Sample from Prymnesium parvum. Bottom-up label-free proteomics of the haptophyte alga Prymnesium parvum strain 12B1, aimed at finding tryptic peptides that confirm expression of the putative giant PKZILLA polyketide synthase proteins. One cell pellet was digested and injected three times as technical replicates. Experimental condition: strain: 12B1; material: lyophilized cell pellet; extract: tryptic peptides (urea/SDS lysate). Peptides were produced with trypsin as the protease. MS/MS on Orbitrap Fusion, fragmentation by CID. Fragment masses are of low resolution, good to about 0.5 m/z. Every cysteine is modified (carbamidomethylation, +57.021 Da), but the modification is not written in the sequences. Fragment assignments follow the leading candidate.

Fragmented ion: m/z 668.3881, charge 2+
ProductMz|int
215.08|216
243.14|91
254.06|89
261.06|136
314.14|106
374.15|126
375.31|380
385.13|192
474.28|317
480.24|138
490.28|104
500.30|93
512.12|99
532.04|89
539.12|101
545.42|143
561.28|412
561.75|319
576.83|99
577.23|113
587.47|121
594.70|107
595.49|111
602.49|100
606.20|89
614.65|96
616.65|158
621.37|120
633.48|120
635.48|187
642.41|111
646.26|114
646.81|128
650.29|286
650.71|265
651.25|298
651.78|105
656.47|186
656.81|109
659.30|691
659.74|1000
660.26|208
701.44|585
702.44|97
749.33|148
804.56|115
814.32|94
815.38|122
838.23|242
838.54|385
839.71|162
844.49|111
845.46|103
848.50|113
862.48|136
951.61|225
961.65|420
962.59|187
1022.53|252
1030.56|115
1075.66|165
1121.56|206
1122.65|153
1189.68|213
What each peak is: 215.08 [b(2)]; 243.14 [y(2)-H2O]; 261.06 [y(2)]; 314.14 [b(3)]; 375.31 [y(3)]; 385.13 [b(4)]; 474.28 [y(4)]; 480.24 [b(5)-H2O]; 561.28 [y(10)++]; 587.47 [y(5)]; 635.48 [b(6)]; 659.74 [precursor-H2O++]; 701.44 [y(6)]; 702.44 [y(6) isotope]; 749.33 [b(7)]; 838.54 [y(7)]; 839.71 [y(7) isotope]; 844.49 [b(8)-H2O]; 862.48 [b(8)]; 951.61 [y(8)]; 961.65 [b(9)]; 962.59 [b(9) isotope]; 1022.53 [y(9)]; 1075.66 [b(10)]; 1121.56 [y(10)]; 1122.65 [y(10) isotope]; 1189.68 [b(11)]
Best hit: TIVALHNLVNNK (confidence 0.99)
Precursor error: -4.0 ppm | Explained intensity: 54% | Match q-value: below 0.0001 | From protein: MPN domain-containing protein (AB1Y20_014962, A0AB34JZB1) | Location: 305-316 | Species: Prymnesium parvum | Precursor neutral mass: 1334.762 Da